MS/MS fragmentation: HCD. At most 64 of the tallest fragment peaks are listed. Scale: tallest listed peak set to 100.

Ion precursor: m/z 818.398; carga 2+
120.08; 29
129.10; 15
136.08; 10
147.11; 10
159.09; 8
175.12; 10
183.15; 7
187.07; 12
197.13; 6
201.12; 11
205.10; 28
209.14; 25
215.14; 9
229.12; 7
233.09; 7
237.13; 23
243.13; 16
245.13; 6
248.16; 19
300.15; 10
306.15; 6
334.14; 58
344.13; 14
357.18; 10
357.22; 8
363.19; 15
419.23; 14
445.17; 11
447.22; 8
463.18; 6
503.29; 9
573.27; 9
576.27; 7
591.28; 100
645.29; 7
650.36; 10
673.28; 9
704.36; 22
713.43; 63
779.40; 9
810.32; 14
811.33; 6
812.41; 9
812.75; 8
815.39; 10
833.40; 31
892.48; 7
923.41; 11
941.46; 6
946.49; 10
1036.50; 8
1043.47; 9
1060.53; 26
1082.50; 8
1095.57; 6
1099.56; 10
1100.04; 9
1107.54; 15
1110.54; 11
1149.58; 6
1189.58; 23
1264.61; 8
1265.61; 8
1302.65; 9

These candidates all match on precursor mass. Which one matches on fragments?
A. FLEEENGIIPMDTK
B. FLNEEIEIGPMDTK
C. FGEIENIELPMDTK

FGEIENIELPMDTK (C). The matched b and y ions number 5 for A, 4 for B and 14 for C.

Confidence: 99%
Identified fragments: 591.28 y5; 334.14 b3; 833.40 y7; 120.08 immonium F; 205.10 b2; 1060.53 y9; 1189.58 y10; 704.36 y6; 248.16 y2; 243.13 int. EI; 129.10 y1-H2O; 363.19 y3; 419.23 a4; 344.13 int. PMD; 187.07 int. GE; 445.17 int. PMDT; 357.18 int. IEN; 946.49 y8; 815.39 y7-H2O; 300.15 int. GEI; 147.11 y1; 573.27 y5-H2O; 673.28 b6-NH3; 215.14 int. EI-CO; 1302.65 y11; 447.22 b4; 576.27 b5; 306.15 a3